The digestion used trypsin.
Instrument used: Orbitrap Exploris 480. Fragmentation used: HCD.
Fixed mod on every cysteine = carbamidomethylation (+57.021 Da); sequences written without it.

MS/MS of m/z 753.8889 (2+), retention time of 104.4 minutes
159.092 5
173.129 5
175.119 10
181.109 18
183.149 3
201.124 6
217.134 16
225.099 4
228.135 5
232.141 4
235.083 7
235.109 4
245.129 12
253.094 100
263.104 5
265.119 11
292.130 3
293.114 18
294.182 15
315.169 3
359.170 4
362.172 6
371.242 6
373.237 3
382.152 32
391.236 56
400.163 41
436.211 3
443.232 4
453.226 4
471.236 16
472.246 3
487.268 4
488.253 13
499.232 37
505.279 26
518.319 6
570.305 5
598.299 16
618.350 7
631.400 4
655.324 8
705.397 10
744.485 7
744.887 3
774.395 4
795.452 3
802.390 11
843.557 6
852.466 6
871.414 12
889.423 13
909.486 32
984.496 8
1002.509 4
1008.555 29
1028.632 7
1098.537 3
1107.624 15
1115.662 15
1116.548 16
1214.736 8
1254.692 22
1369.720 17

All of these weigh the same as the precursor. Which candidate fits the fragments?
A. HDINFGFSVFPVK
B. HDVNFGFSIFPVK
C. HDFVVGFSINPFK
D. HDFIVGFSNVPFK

(C)
How many b and y ions match? 3 for A, 3 for B, 19 for C and 8 for D.

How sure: high
Assignments:
ion	m/z
int(SI-CO)	173.13
int(SI)	201.12
int(PF-CO)	217.13
a2	225.10
int(IN)	228.14
b2-H2O	235.08
int(FS)	235.11
int(PF)	245.13
b2	253.09
int(DF)	263.10
int(GFS)	292.13
y2	294.18
int(SIN)	315.17
int(NPF)	359.17
int(DFV)	362.17
b3-H2O	382.15
y3	391.24
b3	400.16
b8-H2O++	436.21
a4	471.24
y4-H2O	487.27
y4-NH3	488.25
b4	499.23
y4	505.28
a5	570.31
b5	598.30
b6	655.32
y6	705.40
precursor-H2O++	744.89
a7	774.40
b7	802.39
y7	852.47
b8-H2O	871.41
b8	889.42
y8	909.49
b9-H2O	984.50
b9	1002.51
y9	1008.56
b10-H2O	1098.54
y10	1107.62
b10	1116.55
y11	1254.69
y12	1369.72